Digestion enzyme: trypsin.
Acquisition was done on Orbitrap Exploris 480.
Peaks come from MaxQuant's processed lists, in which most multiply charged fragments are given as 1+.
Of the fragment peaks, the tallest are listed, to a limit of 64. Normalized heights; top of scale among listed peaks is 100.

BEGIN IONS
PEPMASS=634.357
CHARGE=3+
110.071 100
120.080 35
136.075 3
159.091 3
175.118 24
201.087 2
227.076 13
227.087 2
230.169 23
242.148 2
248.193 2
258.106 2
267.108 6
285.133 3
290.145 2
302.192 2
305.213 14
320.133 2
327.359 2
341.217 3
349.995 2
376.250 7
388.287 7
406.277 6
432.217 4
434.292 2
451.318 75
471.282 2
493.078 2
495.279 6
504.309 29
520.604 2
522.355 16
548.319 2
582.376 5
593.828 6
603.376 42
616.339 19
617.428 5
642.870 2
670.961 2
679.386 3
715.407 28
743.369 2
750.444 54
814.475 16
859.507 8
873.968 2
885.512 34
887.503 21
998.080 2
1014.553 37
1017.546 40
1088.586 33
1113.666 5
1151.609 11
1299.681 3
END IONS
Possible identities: {"[+304.2071]-AQVFHEAVVALAADR": "confident"}
Mods: a TMTpro tag on the N-terminus
Share of listed intensity explained: 65%
Backbone bonds with an ion: 12 of 14
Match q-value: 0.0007
Stretches of unproven order: A10-L11
Fragment ions:
175.118	y1
290.145	y2
432.217	y4
616.339	y6
715.407	y7
814.475	y8
885.512	y9
1014.553	y10
1151.609	y11
376.250	b1
504.309	b2
603.376	b3
750.444	b4
887.503	b5
593.828	b8^2+
859.507	a5
201.087	internal-EA
258.106	internal-AAD
267.108	internal-HE
285.133	internal-FH
341.217	internal-AVVA
110.071	Imm-H
120.080	Imm-F
305.213	cleaved tag